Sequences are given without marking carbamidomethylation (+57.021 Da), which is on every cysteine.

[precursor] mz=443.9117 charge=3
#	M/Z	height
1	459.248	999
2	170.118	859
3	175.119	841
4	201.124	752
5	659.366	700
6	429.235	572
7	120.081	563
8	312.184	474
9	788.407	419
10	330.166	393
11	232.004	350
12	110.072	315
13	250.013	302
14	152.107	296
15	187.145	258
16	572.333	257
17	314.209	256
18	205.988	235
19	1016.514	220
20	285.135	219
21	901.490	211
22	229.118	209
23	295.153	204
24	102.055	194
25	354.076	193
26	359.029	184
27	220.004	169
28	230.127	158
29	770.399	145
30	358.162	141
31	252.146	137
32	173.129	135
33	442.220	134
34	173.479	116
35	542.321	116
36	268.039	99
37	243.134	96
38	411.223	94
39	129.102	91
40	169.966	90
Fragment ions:
y3	459.248
y1	175.119
SL internal	201.124
y5	659.366
b3	429.235
immonium F	120.081
y6	788.407
K[+86.0368]D internal	330.166
immonium H	110.072
y4	572.333
b2	314.209
y8	1016.514
FH internal	285.135
y7	901.490
DL internal	229.118
y2-NH3	295.153
immonium E	102.055
y3++	230.127
y6-H2O	770.399
DLE internal	358.162
SL-CO internal	173.129
y3-NH3	442.220
b4	542.321
LE internal	243.134
b3-H2O	411.223
Proposed sequence: VK[+86.0368]DLESLFHR [0.85]; else something else [0.15]
Mods: hydroxyisobutyrylation on K2; Molecular formula: C60H96N16O18; Calculated monoisotopic mass: 1328.7088 Da; Explained intensity: 68%; Bonds covered: 7 of 9; Organism: Mus musculus; Neutral mass: 1328.713 Da; Order not fixed by the main ion series: V1-K2, F8-H9

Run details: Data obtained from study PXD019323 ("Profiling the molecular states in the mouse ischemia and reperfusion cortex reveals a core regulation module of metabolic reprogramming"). The sample material stems from Mus musculus. Digest: trypsin. Spectra were acquired by HCD fragmentation; the instrument was Q Exactive Plus.